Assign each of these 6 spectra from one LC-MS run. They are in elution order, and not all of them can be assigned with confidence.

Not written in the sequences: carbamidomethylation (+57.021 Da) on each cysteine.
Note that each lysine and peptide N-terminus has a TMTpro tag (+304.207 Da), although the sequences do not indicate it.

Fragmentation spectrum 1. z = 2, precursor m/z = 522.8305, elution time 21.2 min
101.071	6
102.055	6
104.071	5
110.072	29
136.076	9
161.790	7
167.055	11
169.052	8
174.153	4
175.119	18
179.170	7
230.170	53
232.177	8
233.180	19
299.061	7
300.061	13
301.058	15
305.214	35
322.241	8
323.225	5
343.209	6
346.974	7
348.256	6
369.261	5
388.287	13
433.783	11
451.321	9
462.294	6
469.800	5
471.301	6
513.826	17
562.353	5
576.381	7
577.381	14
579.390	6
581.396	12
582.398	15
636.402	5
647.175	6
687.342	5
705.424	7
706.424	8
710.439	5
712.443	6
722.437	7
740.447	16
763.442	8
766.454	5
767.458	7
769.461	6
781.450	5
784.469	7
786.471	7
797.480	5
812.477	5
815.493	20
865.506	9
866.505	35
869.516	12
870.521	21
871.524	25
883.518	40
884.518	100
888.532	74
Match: no confident match
Observed mass: 1043.646 Da

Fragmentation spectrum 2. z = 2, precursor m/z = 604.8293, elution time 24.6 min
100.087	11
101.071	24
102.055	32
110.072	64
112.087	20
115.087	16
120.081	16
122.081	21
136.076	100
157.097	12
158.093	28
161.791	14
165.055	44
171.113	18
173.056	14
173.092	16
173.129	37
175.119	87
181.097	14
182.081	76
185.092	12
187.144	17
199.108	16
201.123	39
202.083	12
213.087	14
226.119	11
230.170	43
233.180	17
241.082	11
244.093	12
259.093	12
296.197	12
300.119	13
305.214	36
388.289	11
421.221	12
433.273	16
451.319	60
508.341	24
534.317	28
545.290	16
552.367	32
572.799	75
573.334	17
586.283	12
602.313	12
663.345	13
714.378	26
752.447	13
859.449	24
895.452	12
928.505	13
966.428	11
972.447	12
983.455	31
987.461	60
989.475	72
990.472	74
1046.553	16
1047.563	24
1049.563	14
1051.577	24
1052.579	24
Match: none found
Observed mass: 1207.644 Da

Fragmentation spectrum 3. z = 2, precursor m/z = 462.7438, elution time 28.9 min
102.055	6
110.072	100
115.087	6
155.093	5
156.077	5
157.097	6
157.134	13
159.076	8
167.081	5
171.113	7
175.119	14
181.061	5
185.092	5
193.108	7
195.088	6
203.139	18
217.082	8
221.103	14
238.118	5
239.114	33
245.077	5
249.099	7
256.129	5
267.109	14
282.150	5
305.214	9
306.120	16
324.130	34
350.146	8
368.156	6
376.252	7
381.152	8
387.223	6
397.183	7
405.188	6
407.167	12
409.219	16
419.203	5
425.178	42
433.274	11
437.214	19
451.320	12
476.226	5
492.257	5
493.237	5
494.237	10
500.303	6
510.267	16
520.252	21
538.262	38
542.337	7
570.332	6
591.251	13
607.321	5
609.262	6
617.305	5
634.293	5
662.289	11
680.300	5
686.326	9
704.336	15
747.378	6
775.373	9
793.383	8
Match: unassigned
Observed mass: 923.473 Da

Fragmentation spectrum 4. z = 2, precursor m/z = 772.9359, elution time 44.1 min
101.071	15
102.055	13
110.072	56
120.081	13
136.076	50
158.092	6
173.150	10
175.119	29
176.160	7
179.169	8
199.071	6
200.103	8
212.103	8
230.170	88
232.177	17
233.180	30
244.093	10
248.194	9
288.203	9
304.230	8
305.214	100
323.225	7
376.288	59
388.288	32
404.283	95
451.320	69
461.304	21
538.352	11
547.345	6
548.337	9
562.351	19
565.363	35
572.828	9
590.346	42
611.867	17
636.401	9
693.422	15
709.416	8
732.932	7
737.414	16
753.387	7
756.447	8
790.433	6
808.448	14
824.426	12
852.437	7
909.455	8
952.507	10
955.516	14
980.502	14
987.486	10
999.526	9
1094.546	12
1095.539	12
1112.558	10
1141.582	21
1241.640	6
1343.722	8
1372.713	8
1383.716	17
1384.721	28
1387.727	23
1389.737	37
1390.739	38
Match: no confident match
Observed mass: 1543.857 Da

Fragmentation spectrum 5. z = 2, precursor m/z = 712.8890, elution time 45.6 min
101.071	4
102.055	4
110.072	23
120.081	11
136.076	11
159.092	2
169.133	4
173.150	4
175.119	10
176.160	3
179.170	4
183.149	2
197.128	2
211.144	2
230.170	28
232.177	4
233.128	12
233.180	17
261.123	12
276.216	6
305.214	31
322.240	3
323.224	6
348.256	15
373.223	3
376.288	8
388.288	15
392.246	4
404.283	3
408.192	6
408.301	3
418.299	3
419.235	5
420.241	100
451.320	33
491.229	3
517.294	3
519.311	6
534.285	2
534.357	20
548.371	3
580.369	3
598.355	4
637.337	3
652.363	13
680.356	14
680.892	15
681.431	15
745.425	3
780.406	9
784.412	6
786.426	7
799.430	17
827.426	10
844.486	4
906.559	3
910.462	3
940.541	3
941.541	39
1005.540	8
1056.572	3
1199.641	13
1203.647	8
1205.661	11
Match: no confident match
Observed mass: 1423.763 Da

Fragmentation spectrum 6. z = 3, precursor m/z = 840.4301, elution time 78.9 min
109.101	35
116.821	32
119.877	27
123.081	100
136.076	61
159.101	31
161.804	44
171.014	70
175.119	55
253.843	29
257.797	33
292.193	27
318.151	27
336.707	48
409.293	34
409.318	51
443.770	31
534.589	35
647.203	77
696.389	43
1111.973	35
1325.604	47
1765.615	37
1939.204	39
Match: no reliable match
Observed mass: 2518.268 Da

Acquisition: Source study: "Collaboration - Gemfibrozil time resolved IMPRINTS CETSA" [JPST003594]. Sample species: Homo sapiens. Sample details: strain: PC3; fraction: 12. The protease here was trypsin. Instrument: Q Exactive, HCD.